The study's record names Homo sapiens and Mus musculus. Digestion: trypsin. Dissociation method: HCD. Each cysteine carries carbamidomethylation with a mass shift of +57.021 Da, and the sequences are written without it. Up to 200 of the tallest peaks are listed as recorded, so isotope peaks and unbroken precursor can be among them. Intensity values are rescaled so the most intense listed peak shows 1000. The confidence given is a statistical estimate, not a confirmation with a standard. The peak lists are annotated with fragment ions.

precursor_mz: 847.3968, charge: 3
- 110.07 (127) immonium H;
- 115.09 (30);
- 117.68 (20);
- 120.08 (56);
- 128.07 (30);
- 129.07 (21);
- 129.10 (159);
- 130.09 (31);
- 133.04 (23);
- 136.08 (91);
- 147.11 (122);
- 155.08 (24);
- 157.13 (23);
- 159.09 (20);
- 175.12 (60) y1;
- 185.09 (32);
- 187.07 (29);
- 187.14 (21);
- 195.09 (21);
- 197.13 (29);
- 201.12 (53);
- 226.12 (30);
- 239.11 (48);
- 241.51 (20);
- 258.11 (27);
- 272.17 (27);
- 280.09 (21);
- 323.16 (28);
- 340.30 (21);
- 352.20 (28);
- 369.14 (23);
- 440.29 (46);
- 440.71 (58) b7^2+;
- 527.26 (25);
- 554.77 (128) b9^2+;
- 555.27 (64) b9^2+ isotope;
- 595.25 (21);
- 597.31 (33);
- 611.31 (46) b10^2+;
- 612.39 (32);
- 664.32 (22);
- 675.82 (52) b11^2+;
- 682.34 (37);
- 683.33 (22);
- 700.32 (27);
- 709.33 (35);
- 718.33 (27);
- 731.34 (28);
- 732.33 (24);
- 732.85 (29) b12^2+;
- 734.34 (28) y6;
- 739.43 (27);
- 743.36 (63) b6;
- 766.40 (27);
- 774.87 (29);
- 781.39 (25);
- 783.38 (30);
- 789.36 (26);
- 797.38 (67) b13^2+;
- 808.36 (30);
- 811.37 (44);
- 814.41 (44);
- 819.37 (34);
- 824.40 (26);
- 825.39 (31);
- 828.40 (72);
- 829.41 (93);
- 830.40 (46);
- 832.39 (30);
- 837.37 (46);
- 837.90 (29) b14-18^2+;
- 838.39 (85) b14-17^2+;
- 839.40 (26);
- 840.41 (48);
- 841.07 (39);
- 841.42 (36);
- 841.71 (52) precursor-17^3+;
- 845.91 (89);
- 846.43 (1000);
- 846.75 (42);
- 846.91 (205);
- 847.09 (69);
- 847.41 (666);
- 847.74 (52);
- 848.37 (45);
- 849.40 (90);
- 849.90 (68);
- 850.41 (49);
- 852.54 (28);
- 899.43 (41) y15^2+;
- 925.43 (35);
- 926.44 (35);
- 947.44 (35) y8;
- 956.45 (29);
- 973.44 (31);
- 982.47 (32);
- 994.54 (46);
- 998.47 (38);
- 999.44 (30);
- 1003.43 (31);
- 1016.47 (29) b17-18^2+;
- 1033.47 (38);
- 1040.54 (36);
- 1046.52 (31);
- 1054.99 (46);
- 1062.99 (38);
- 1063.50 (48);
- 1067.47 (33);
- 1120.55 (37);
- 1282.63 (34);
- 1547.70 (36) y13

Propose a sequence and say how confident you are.
#1 NRINNMHLDIENEVNNEMANR (confidence 0.99)

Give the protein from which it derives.
CYFIP-related Rac1 interactor A (CYRIA, Q9H0Q0, Homo sapiens), residues 165 to 185; number of other genes with the same peptide: 1.